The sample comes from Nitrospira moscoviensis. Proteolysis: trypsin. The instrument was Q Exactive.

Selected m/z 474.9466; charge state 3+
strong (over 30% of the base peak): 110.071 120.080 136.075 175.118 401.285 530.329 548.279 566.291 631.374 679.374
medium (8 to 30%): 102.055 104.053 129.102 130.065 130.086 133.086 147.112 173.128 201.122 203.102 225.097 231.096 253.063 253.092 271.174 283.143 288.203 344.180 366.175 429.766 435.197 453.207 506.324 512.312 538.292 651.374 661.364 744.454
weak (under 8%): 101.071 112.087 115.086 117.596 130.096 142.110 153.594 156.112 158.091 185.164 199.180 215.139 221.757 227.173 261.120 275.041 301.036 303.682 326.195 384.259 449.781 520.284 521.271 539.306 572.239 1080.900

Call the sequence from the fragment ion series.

A precursor at m/z 474.9466 with charge 3+ means a neutral mass of 1421.818 Da.

Take water plus a proton (19.018) as the start and read the y series from the C-terminus:
y1 175.118: +156.100 = R
y2 288.203: +113.085 = L/I
y3 401.285: +113.082 = L/I
y4 530.329: +129.044 = E
y5 631.374: +101.045 = T
y6 744.454: +113.080 = L/I
How far from the last y ion to MH+? 678.37 = residues not identified by this step

With a proton (1.007) as the starting point, the b ladder from the N-terminus reads:
b? 366.175: +365.168 = residues not identified by this step
b? 453.207: +87.032 = S
b? 566.291: +113.084 = L/I
b? 679.374: +113.083 = L/I

So far the sequence reads [gap 365.168]SLLLTELLR, with masses in place of the unread parts. Mass does not tell L from I, so L stands for either.

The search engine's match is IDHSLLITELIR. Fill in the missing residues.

The gap of 365.168 is IDH, calculated 365.170.
Peptide mass: 1421.824 Da (calculated).

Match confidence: 99%
Fragment assignments:
175.118: y1 +R
288.203: y2 +I
401.285: y3 +L
530.329: y4 +E
631.374: y5 +T
744.454: y6 +I
366.175: b3 +IDH
453.207: b4 +S
566.291: b5 +L
679.374: b6 +L
158.091: y1-NH3
271.174: y2-NH3
384.259: y3-NH3
512.312: y4-H2O
435.197: b4-H2O
548.279: b5-H2O
661.364: b6-H2O
201.122: a2
538.292: a5
199.180: int LL-CO
203.102: int TE-CO
215.139: int IT
225.097: int HS
227.173: int LL
231.096: int TE
253.092: int DH
344.180: int ITE
102.055: immonium E
110.071: immonium H
112.087: immonium R-NH3